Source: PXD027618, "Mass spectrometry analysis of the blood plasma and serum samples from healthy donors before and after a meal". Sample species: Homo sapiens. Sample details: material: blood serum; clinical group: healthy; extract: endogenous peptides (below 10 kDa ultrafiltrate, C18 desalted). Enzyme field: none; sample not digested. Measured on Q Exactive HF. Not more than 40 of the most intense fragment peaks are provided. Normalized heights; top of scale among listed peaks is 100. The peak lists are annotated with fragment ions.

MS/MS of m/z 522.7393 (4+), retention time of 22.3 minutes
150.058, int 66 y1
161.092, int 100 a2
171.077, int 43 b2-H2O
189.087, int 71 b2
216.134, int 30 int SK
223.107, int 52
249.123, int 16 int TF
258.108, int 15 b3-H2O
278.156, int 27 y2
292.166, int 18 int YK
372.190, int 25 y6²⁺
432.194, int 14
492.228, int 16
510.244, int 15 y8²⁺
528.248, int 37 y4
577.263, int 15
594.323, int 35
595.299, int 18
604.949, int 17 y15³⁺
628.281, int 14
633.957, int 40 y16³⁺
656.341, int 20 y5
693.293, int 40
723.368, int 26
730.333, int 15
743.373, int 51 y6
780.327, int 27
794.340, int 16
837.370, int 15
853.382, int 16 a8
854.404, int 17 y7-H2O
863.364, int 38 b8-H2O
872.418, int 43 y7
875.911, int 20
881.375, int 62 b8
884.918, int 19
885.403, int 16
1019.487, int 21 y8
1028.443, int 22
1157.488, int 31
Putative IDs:
* STSYNRGDSTFESKSYKM (very high)
Molecular formula: C88H134N24O33S
Calculated mass: 2086.9266 Da
Precursor mass error: +0.7 ppm
Source protein: Fibrinogen alpha chain (FGA, P02671)
Species: Homo sapiens
Precursor neutral mass: 2086.928 Da
Residues whose order the peaks leave open: S1-T2, Y4-D8, S9-T10, S15-Y16